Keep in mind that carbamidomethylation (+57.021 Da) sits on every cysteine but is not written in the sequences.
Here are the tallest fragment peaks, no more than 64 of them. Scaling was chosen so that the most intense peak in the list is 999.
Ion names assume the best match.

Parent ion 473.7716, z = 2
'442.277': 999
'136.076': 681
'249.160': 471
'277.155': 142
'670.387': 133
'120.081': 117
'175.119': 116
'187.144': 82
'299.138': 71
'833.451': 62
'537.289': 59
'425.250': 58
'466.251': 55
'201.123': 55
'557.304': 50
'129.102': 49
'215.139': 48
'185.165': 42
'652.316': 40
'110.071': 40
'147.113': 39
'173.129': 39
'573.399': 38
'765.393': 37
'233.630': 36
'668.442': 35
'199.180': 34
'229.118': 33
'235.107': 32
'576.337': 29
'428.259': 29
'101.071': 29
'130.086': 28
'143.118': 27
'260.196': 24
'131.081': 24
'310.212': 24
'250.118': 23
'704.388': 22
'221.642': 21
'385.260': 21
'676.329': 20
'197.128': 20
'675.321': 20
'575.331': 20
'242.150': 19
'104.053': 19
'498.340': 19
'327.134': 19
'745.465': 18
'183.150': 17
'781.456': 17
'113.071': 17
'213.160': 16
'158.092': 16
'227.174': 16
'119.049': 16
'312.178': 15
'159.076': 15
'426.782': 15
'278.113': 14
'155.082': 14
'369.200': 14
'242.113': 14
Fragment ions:
175.119 y1
442.277 y4
221.642 y4(2+)
557.304 y5
670.387 y6
833.451 y7
277.155 b2
158.092 y1-17
425.250 y4-17
249.160 a2
155.082 internal-PG
201.123 internal-LD-28
229.118 internal-LD
136.076 immonium Y
Proposed sequence: LYLDPGLR
Certainty: firm, 99%
Could also be: none
Formula: C44H71N11O12 | Monoisotopic mass: 945.5284 Da | Precursor error: +0.3 ppm | Intensity explained: 65% | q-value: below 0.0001 | From protein: Multifunctional procollagen lysine hydroxylase and glycosyltransferase LH3 (PLOD3, O60568) | Protein positions: 198-205 | Species: Homo sapiens | Precursor neutral mass: 945.529 Da | Residues whose order the peaks leave open: P5-L7

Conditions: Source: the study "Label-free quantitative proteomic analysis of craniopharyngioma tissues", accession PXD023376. Source species: Homo sapiens. Experimental condition: material: tumor tissue; clinical group: adamantinomatous craniopharyngioma. Proteolytic enzyme: trypsin. Spectra from Q Exactive Plus, fragmentation method HCD.